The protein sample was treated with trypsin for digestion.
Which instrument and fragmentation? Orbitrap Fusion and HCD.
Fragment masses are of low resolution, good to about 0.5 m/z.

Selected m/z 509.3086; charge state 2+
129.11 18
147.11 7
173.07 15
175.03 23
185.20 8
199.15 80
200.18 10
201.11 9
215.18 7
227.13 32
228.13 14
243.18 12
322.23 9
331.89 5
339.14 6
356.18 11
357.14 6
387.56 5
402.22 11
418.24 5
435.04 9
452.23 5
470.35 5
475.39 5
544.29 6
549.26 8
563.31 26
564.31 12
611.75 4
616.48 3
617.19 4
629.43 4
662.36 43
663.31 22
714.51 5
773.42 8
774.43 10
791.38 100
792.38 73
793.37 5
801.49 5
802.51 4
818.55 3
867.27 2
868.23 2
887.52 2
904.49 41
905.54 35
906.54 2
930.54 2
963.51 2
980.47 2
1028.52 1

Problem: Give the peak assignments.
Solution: 791.38 = y6, 199.15 = a2, 662.36 = y5, 904.49 = y7, 227.13 = b2, 563.31 = y4, 175.03 = y1, 663.31 = y5 M+1, 564.31 = y4 M+1, 356.18 = b3, 774.43 = y6-NH3, 435.04 = y3, 322.23 = y2, 773.42 = y6-H2O, 339.14 = b3-NH3, 418.24 = y3-NH3, 331.89 = y5 2+, 887.52 = y7-NH3

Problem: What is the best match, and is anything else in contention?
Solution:
- ILEVQLFR	0.99

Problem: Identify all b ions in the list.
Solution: b2 and b3.

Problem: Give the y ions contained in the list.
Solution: y1, y2, y3, y4, y5, y6 and y7.

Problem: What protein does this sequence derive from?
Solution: Cyclase associated actin cytoskeleton regulatory protein 2 L homeolog isoform X1 (cap2.L, A0A8J0VMQ7), residues 136 to 143.

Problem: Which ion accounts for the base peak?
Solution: Assignment for m/z 791.38: y6, i.e. the last 6 residues (EVQLFR), charge 1+.